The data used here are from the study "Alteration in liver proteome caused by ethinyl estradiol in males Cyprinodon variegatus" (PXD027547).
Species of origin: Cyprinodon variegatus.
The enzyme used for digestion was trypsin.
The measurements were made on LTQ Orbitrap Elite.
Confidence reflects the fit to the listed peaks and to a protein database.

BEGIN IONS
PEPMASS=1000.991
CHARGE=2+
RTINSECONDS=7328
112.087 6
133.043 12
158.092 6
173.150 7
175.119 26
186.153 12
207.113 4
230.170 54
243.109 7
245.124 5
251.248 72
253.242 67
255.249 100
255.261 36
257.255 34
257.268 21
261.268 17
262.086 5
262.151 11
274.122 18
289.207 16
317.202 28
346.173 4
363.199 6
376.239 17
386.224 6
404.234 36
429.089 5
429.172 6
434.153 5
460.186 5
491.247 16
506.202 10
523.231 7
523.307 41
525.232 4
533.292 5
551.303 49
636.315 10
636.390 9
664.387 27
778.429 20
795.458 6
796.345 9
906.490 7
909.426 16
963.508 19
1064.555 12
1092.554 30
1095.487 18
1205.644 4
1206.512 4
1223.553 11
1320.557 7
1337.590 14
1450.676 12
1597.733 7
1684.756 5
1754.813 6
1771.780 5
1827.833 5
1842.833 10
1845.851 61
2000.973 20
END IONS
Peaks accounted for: 175.12 is y1, 262.15 is y2, 363.20 is y3, 523.23 is y4, 636.32 is y5, 796.35 is y6, 909.43 is y7, 1095.49 is y9, 1223.55 is y10, 1337.59 is y11, 1450.68 is y12, 1597.73 is y13, 317.20 is b1, 404.23 is b2, 551.30 is b3, 664.39 is b4, 778.43 is b5, 906.49 is b6, 963.51 is b7, 1092.55 is b8, 1205.64 is b9, 158.09 is y1-NH3, 245.12 is y2-NH3, 346.17 is y3-NH3, 506.20 is y4-NH3, 1320.56 is y11-NH3, 386.22 is b2-H2O, 533.29 is b3-H2O, 289.21 is a1, 376.24 is a2, 523.31 is a3, 636.39 is a4, 1064.56 is a8, 2000.97 is parent, 243.11 is int(NQ), 262.09 is int(C[Carbamidomethyl]T), 274.12 is int(IC[Carbamidomethyl]), 429.17 is int(NQGE), 434.15 is int(C[Carbamidomethyl]LC[Carbamidomethyl]), 460.19 is int(GEIC[Carbamidomethyl]), 112.09 is R-NH3 immonium, 133.04 is C(cam) immonium, 230.17 is tag ion
Suggested sequence: [TMT6plex]-SSFLNQGEIC[Carbamidomethyl]LC[Carbamidomethyl]TSR (99%)
Chemical formula: C80[13C]4H138N23[15N]O28S2
Bonds covered: 14 of 14
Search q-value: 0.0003
Species: Cyprinodon variegatus
Precursor neutral mass: 1999.967 Da